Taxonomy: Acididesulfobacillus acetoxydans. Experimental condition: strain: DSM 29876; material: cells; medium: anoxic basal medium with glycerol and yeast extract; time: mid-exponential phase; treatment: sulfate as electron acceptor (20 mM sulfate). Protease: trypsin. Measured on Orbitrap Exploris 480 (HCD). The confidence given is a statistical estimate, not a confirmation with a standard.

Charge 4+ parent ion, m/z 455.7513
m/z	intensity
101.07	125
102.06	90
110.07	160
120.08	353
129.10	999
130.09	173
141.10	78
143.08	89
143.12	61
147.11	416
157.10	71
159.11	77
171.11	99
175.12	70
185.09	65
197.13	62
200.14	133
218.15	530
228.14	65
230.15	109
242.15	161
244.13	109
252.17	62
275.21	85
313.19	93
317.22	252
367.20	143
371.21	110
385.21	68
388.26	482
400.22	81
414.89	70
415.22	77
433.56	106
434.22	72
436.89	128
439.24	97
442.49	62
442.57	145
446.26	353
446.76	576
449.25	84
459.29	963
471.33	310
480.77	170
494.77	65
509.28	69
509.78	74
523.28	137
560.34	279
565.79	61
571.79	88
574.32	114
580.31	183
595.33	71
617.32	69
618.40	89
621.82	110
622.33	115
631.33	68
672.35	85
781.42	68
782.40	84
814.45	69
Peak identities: 147.11 is y1; 218.15 is y2; 317.22 is y3; 159.11 is y3++; 388.26 is y4; 459.29 is y5; 560.34 is y6; 509.78 is y11++; 230.15 is b2; 494.77 is b9++; 523.28 is b10++; 580.31 is b11++; 129.10 is y1-H2O; 130.09 is y1-NH3; 200.14 is y2-H2O; 814.45 is y9-H2O; 313.19 is b3-H2O; 157.10 is b3-H2O++; 571.79 is b11-NH3++; 621.82 is b12-H2O++; 672.35 is b13-H2O++; 143.08 is internal AA; 143.12 is internal AV-CO; 171.11 is internal AV; 242.15 is internal AAV; 244.13 is internal DK; 415.22 is internal LDSV; 622.33 is b12-H2O++ M+1
Call: KTTDKLDSVGNTTAAVAK [0.99]
Chemical formula: C76H134N22O29 | Theoretical neutral mass: 1818.9687 Da | Mass error: +4.1 ppm | Protein match: Putative K(+)-stimulated pyrophosphate-energized sodium pump (hppA, A0A8S0VVN1) | Residues: 444-461 | Taxon: Acididesulfobacillus acetoxydans | Residues whose order the peaks leave open: K1-T2, T3-D7, S8-V9